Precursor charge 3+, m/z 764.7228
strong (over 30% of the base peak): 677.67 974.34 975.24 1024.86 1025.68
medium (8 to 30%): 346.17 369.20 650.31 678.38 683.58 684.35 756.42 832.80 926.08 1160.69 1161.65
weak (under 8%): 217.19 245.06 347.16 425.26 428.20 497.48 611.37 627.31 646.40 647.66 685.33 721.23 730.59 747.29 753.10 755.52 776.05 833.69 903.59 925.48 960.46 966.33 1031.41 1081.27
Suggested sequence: MLTPSVIAQVNHDMAGQAPSPK [high, 99%]
Modified residues: none; Calculated monoisotopic mass: 2291.1402 Da; Explained intensity: 60%; Bonds covered: 11 of 21; Protein match: Transcription termination/antitermination protein NusG (nusG, U1EU03); Stretches of unproven order: S5-V6, A8-H12, D13-M14, Q17-A18, P19-K22
Peak annotations:
428.20	y4
627.31	y6
684.35	y7
755.52	y8
776.05	y15²⁺
832.80	y16²⁺
925.48	y18²⁺
974.34	y19²⁺
683.58	y20³⁺
1081.27	y21²⁺
245.06	b2
346.17	b3
646.40	b12²⁺
425.26	b4-H2O
217.19	a2
677.67	y20-H2O³⁺ or y20-NH3³⁺
1024.86	b20²⁺ or y20²⁺
685.33	y7 13C

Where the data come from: The sample under study is from Cutibacterium granulosum DSM 20700. The proteins were cleaved with trypsin. Fragmentation was carried out by CID, with Orbitrap Fusion Lumos as the instrument. Fragment m/z values are accurate only to about 0.5.